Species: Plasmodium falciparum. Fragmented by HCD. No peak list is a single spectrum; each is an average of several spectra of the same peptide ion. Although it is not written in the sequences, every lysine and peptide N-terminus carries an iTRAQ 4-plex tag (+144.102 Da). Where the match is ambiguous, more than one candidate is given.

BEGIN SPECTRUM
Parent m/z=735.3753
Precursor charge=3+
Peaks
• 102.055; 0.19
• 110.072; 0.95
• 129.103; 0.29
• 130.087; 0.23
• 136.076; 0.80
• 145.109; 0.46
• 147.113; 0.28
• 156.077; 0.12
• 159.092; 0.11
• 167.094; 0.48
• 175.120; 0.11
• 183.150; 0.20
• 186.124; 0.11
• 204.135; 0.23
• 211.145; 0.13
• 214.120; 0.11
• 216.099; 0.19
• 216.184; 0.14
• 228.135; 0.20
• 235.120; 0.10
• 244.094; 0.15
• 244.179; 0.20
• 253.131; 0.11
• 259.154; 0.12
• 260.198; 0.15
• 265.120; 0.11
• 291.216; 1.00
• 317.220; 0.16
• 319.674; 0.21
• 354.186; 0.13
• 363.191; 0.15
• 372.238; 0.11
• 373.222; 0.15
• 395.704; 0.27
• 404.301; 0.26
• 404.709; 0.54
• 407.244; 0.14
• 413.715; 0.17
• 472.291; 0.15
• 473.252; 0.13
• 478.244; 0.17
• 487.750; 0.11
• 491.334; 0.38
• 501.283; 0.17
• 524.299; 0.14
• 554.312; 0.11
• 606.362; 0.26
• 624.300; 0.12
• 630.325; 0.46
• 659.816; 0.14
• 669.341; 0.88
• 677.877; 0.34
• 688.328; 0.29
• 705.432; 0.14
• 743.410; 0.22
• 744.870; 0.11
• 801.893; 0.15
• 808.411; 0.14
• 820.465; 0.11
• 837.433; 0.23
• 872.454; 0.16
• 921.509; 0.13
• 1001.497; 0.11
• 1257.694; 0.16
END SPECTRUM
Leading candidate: ELHNSTFFYTDVDSIK
Match confidence: 99%
Bond coverage: 11 of 15
Stretches of unproven order: E1-H3, F7-Y9
Peak annotations: y1+ (291.216), imm H (110.072), imm Y (136.076), b6-H2O++ (404.709), whole tag (145.109), y3+ (491.334), y4+ (606.362), y2+ (404.301), b4++ (319.674), imm E (102.055), b7-H2O++ (478.244), b6++ (413.715), b5++ (363.191), b6-H2O+ (808.411), b3+ (524.299), y5+ (705.432), b5-H2O++ (354.186), y7+ (921.509), y6+ (820.465)